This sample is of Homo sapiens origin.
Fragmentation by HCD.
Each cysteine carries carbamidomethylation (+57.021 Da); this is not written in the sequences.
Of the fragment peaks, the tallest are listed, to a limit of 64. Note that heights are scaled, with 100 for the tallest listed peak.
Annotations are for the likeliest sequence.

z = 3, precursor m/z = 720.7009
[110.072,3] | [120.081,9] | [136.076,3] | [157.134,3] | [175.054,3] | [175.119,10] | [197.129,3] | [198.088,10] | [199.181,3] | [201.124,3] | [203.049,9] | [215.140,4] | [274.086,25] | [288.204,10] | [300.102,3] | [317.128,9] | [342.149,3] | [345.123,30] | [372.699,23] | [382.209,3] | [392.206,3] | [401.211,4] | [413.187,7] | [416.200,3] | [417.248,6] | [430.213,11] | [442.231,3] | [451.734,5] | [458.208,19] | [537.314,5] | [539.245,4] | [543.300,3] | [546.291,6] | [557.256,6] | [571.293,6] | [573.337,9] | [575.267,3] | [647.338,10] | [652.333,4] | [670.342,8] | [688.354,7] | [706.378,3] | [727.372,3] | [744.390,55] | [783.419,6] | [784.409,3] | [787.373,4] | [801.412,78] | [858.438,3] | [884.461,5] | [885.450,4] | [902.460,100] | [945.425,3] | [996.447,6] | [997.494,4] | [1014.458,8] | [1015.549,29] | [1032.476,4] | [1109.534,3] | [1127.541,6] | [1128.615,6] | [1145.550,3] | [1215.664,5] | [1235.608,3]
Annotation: y1 (175.12), y2 (288.20), y3 (417.25), y4 (546.29), y5 (647.34), y6 (744.39), y6++ (372.70), y7 (801.41), y7++ (401.21), y8 (902.46), y8++ (451.73), y9 (1015.55), y11 (1215.66), b1 (203.05), b2 (274.09), b3 (345.12), b4 (458.21), b5 (571.29), b7 (787.37), b10 (1032.48), b11 (1145.55), y7-H2O++ (392.21), b10-H2O (1014.46), b11-H2O (1127.54), a1 (175.05), a3 (317.13), a4 (430.21), a5 (543.30), internal-IT-H2O (197.13), internal-SL (201.12), internal-IT (215.14)
Plausible peptides:
#1 [Acetyl]-CAAILDTGTSLITGPTEEIR (firm, 99%)
Modified residues: acetylation on the N-terminus | Calculated mass: 2159.0780 Da | Mass error: +1.3 ppm | Species: Homo sapiens | Measured neutral mass: 2159.081 Da | Order not shown by the fragments: D6-T7, G8-T9